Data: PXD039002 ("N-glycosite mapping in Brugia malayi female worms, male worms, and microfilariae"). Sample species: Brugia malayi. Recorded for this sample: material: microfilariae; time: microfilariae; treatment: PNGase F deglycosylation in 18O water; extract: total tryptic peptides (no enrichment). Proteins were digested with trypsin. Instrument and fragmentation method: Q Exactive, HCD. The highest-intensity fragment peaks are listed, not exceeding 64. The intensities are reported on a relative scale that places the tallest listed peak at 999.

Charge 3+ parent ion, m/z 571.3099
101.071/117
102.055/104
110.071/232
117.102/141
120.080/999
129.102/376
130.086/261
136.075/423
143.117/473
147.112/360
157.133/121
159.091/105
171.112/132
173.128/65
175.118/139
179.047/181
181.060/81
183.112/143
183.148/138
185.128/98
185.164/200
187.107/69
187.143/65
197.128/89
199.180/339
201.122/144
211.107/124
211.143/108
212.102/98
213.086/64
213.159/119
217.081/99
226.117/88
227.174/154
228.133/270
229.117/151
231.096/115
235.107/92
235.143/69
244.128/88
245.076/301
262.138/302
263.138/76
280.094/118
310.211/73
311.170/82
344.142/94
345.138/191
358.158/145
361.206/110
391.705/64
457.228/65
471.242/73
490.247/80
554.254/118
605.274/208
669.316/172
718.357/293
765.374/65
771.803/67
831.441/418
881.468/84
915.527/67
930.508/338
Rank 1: VQTENPLVLIDEVDK - 99%
Modified residues: none
Calculated mass: 1710.9040 Da
Backbone bonds with an ion: 10 of 14
Protein: Lon protease homolog, mitochondrial (Bma-lonp-1, A0A0K0IZJ4)
Position in protein: 565-579
Residues whose order the peaks leave open: V1-Q2, T3-P6
Peak assignments:
101.07 → imm. Q
102.06 → imm. E
129.10 → y1-H2O
130.09 → y1-NH3
147.11 → y1
211.11 → b2-NH3
228.13 → b2
244.13 → y2-H2O
262.14 → y2
310.21 → int PLV
311.17 → b3-H2O
344.14 → int DEV
345.14 → int TEN
358.16 → int IDE
361.21 → y3
457.23 → int IDEV
471.24 → int LIDE
490.25 → y4
554.25 → b5-H2O
605.27 → y5
669.32 → b6
718.36 → y6
765.37 → b7-NH3
831.44 → y7
881.47 → b8
930.51 → y8